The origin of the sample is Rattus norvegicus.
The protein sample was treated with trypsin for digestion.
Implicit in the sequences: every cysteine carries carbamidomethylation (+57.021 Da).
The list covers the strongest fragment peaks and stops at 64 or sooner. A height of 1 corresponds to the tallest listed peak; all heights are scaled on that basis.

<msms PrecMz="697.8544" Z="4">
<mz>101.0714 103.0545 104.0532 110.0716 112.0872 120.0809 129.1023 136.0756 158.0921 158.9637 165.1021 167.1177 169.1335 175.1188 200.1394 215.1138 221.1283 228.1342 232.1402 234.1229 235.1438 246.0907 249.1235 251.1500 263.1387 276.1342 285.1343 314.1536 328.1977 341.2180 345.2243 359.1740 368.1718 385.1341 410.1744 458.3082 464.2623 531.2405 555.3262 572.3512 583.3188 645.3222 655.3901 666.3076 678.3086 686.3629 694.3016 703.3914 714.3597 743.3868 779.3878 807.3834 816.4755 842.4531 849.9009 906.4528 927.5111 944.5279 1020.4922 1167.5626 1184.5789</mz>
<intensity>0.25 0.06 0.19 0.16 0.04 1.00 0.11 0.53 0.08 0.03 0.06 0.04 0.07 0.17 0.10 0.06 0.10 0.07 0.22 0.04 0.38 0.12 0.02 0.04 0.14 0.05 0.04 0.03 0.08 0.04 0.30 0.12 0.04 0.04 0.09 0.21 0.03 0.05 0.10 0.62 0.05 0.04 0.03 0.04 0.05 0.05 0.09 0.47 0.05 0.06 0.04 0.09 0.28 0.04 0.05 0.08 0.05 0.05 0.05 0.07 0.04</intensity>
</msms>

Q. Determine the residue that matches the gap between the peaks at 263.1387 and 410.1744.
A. The step is 147.0357; methionine (M) with oxidation has residue mass 147.0354 and matches it.

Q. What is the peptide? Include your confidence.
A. YVM[+15.9949]FHLVNFKDGETFQLMNLLGR
Match confidence: near certain
Next best: n/a

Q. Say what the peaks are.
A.
- 101.0714: imm Q
- 104.0532: imm M
- 110.0716: imm H
- 112.0872: imm R-NH3
- 120.0809: imm F
- 136.0756: imm Y
- 158.0921: y1-NH3
- 175.1188: y1
- 200.1394: internal NL-CO
- 215.1138: y2-NH3
- 221.1283: internal TF-CO
- 228.1342: internal NL
- 232.1402: y2
- 235.1438: a2
- 246.0907: internal MN
- 249.1235: internal TF
- 251.1500: internal HL
- 263.1387: b2
- 276.1342: internal FQ
- 285.1343: internal FH
- 328.1977: y3-NH3
- 341.2180: internal NLL
- 345.2243: y3
- 359.1740: internal LMN
- 410.1744: b3
- 458.3082: y4
- 464.2623: y8-NH3^2+
- 531.2405: internal VM[+15.9949]FH
- 555.3262: y5-NH3
- 572.3512: y5
- 666.3076: a5
- 686.3629: y6-NH3
- 694.3016: b5
- 703.3914: y6
- 743.3868: b6-CH4SO
- 779.3878: a6
- 807.3834: b6
- 816.4755: y7
- 842.4531: b7-CH4SO
- 906.4528: b7
- 927.5111: y8-NH3
- 944.5279: y8
- 1020.4922: b8
- 1167.5626: b9

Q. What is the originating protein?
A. RCG31965 (Mup5, A6KDY3), residues 119 to 141.

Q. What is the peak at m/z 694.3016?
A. The peak at m/z 694.3016 is b5: the first 5 residues (YVMFH), charge 1+.